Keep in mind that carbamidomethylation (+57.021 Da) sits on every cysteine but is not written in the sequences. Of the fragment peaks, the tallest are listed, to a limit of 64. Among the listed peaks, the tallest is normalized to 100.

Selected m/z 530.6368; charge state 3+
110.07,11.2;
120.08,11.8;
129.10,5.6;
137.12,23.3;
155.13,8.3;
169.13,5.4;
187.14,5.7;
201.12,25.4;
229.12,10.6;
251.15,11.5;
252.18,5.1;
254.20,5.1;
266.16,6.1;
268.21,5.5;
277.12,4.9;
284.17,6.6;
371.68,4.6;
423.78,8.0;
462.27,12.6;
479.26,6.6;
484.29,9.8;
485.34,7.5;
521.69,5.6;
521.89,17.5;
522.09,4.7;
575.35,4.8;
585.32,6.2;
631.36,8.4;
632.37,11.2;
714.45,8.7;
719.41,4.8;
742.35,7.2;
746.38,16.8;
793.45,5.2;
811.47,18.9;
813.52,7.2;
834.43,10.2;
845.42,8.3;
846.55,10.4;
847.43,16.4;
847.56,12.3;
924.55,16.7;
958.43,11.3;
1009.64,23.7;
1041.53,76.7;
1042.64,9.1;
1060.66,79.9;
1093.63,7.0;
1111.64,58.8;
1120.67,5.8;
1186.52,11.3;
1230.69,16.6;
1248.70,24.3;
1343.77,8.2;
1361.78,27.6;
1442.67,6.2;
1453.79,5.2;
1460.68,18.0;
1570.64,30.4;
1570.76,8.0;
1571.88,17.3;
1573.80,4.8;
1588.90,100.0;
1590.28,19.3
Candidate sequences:
  DLLHPSLEEEK[+8.0142]K[+8.0142]K[+8.0142]: very weak, 35%
Measured neutral mass: 1588.889 Da
Assigned peaks: 1111.64 [y9+] | 1361.78 [y11+] | 201.12 [a2+] | 1248.70 [y10+] | 137.12 [y1-H2O+] | 1230.69 [y10-H2O+] | 110.07 [immonium H] | 229.12 [b2+] | 155.13 [y1+] | 1343.77 [y11-H2O+] | 1093.63 [y9-H2O+] | 479.26 [b4+]

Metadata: Species: Homo sapiens. Sample conditions: strain: Jurkat T cells with heavy-labelled Raji B cells; material: PD-1-OST affinity-purified complexes from cell lysate; extract: Strep-Tactin affinity purification. Digestion enzyme: trypsin. MS instrument: Orbitrap Fusion Lumos. Fragment m/z values are singly charged equivalents where a charge could be assigned, and as recorded otherwise.